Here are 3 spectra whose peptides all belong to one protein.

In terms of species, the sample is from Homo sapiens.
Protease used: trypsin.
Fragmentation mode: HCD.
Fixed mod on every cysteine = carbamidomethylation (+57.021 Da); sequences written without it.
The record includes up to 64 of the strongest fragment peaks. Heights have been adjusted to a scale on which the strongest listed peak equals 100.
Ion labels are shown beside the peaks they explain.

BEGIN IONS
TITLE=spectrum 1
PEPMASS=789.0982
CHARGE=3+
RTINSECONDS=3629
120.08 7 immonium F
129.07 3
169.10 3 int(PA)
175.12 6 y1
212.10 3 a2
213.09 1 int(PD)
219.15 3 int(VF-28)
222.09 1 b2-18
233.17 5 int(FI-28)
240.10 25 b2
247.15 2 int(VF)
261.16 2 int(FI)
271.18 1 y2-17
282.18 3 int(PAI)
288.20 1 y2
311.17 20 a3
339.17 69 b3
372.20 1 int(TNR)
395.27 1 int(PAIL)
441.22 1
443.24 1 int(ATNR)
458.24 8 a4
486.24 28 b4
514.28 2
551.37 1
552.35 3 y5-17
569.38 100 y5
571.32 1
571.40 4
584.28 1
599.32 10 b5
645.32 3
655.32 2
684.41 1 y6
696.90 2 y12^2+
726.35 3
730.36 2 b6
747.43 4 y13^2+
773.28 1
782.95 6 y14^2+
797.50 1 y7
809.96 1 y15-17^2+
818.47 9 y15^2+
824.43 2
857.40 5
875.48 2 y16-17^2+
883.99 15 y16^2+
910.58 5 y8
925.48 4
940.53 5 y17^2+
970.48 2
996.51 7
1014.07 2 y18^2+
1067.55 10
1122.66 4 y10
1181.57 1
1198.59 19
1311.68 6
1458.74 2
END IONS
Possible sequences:
1. [Gln->pyro-Glu]-QQVFIMAATNRPDIIDPAILR (confidence 99%)

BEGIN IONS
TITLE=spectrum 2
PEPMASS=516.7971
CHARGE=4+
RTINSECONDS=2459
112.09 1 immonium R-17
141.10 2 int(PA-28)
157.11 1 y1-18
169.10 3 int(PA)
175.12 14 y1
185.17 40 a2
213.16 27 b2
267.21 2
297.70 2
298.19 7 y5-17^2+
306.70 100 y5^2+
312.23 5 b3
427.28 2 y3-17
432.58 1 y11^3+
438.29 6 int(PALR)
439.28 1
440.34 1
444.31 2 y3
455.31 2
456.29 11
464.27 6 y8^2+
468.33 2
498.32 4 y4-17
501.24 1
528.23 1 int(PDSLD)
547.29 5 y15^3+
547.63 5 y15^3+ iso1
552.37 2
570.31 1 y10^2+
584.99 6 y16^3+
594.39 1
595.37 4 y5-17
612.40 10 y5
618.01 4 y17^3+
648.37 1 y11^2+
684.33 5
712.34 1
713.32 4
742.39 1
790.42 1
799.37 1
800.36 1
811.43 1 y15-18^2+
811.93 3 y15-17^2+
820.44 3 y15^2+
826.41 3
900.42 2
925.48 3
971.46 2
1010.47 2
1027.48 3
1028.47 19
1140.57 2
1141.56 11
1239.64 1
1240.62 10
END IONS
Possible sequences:
1. VLVIGATN[Deamidated]RPDSLDPALRR (confidence 99%)

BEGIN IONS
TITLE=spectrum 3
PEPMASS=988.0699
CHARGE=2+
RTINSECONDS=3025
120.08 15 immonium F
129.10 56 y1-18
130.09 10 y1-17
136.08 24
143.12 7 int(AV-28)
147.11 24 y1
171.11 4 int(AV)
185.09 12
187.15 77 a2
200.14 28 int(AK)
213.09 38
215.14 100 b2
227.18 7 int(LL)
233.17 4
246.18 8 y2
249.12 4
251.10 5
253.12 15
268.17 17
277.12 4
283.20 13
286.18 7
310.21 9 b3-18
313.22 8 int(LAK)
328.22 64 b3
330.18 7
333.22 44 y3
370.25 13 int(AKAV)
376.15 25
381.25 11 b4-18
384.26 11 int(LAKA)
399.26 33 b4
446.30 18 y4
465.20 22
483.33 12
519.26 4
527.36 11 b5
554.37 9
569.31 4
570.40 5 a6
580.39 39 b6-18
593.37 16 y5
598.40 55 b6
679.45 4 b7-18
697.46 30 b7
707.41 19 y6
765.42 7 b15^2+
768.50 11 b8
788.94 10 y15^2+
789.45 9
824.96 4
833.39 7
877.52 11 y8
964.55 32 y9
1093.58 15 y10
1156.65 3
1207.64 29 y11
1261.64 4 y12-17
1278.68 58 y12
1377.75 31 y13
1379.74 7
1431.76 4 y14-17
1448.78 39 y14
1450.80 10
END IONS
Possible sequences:
1. TLLAKAVANESGLNFISVK (confidence 99%)

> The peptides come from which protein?
Nuclear valosin-containing protein-like (NVL, O15381).

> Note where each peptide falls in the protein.
VLVIGATNRPDSLDPALRR (404-422), TLLAKAVANESGLNFISVK (629-647), QQVFIMAATNRPDIIDPAILR (716-736).

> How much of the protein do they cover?
59/856 residues (7%).